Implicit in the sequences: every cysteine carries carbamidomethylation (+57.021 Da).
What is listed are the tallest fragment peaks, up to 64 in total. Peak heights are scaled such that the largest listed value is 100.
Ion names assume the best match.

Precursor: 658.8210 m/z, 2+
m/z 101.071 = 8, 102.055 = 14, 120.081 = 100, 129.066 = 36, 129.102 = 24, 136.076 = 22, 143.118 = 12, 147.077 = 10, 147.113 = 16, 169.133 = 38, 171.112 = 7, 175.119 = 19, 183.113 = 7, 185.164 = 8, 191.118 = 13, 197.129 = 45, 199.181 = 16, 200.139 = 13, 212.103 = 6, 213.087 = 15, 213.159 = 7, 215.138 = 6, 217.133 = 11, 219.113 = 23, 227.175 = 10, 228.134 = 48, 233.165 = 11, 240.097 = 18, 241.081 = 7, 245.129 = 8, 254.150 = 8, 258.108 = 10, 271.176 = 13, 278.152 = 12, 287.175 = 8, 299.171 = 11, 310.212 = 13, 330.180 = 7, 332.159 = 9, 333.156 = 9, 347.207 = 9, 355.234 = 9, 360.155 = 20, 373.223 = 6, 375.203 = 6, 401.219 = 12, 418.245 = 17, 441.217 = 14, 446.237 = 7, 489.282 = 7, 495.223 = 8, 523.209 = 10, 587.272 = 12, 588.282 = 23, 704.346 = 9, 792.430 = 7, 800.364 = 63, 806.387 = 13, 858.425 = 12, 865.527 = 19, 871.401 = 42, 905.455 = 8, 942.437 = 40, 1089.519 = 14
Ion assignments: {"120.081": "imm. F", "800.364": "y6", "228.134": "b3", "871.401": "y7", "942.437": "y8", "129.102": "y1-H2O", "588.282": "y4", "219.113": "int. FA", "136.076": "imm. Y", "360.155": "int. PDF", "418.245": "a5", "147.113": "y1", "213.087": "int. PD", "441.217": "y3", "200.139": "a3", "191.118": "int. FA-CO", "143.118": "int. GL-CO", "278.152": "y2", "347.207": "a4", "446.237": "b5", "171.112": "int. GL", "375.203": "b4"}
Interpretation: GGLFAAPDFYMK [0.99]
PTMs: none; Formula: C63H89N13O16S; Calculated monoisotopic mass: 1315.6271 Da; Mass error: +0.3 ppm; Explained intensity: 51%

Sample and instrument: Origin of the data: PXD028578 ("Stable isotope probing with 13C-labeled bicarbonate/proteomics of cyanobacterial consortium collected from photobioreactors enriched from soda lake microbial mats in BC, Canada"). Digested with trypsin. Fragmentation by HCD; spectra measured on Q Exactive.